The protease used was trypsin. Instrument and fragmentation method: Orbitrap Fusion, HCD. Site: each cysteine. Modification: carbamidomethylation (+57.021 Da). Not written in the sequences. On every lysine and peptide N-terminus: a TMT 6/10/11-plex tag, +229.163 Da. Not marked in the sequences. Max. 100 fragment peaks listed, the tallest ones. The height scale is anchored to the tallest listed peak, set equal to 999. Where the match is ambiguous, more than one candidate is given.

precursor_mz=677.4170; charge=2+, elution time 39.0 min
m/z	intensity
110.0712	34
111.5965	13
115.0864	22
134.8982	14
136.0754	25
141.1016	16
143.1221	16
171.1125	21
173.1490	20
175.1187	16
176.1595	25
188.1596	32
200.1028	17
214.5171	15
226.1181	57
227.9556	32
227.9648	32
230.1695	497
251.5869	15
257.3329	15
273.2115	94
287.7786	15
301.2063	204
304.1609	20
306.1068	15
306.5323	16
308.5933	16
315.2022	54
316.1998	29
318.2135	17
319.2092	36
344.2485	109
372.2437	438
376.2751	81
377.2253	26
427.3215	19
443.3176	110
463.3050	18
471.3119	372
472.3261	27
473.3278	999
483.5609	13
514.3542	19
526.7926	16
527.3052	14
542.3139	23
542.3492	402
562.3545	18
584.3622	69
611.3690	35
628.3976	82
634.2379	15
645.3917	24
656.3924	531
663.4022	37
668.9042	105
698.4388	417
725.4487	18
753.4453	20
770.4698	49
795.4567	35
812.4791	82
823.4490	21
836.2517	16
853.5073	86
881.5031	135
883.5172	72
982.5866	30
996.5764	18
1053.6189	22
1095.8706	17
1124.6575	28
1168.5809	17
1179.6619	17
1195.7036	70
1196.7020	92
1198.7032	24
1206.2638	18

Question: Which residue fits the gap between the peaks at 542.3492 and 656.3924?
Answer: The gap amounts to 114.0432; the matching residue is asparagine (N) at residue mass 114.0429.

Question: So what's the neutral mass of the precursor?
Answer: The neutral mass is 1352.819 Da, from (m/z − 1.00728) × 2.

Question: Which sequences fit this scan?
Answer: AAVANPQPK (confidence 99%)

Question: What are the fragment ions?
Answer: AV internal 171.11, PQ internal 226.12, tag ion 230.17, a(1) 273.21, b(1) 301.21, a(2) 344.25, b(2) 372.24, y(1) 376.28, a(3) 443.32, b(3) 471.31, y(2) 473.33, a(4) 514.35, b(4) 542.35, y(3)-NH3 584.36, a(5) 628.40, b(5) 656.39, parent-NH3 2+ 668.90, y(4) 698.44, a(6) 725.45, b(6) 753.45, y(5)-NH3 795.46, y(5) 812.48, a(7) 853.51, b(7) 881.50, y(6) 883.52, y(7) 982.59, y(8) 1053.62

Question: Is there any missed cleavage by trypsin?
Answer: Missed sites: 0.

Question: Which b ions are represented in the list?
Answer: b1, b2, b3, b4, b5, b6 and b7.